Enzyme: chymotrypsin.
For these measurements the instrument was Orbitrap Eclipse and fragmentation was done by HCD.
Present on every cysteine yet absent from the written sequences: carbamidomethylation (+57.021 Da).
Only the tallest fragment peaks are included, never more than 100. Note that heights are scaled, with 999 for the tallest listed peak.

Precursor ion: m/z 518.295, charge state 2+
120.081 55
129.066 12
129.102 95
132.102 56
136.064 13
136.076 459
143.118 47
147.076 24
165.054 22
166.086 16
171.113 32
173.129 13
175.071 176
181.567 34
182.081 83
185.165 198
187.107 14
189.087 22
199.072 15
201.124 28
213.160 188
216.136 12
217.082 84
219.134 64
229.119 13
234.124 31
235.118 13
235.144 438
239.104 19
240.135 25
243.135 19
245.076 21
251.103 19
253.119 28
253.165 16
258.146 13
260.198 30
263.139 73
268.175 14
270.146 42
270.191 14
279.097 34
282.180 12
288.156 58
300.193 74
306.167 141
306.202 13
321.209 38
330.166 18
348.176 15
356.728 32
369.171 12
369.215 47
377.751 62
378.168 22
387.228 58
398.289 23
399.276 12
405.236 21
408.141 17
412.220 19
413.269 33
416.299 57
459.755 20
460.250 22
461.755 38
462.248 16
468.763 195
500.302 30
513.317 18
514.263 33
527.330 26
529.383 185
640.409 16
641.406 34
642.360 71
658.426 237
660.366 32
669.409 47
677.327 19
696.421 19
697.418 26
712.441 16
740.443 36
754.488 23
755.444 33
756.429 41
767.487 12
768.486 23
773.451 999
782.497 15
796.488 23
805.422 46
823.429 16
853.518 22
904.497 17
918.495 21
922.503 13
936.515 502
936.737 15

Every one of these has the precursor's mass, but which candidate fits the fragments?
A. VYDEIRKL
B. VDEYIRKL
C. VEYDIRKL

A = VYDEIRKL. Tally of matched b and y ions: 12 for A, 7 for B and 8 for C.

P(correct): 0.99
Peak annotations: 132.102 [y1], 136.076 [imm Y], 217.082 [int. DE-CO], 235.144 [a2], 243.135 [int. EI], 245.076 [int. DE], 251.103 [int. YD-CO], 260.198 [y2], 263.139 [b2], 270.191 [int. IR], 279.097 [int. YD], 378.168 [b3], 387.228 [y6^2], 398.289 [y3-H2O], 399.276 [y3-NH3], 408.141 [int. YDE], 416.299 [y3], 459.755 [y7-H2O^2], 460.250 [y7-NH3^2], 468.763 [y7^2], 514.263 [int. DEIR], 527.330 [int. EIRK], 529.383 [y4], 640.409 [y5-H2O], 641.406 [y5-NH3], 658.426 [y5], 755.444 [y6-H2O], 756.429 [y6-NH3], 773.451 [y6], 904.497 [b7], 918.495 [y7-H2O], 936.515 [y7]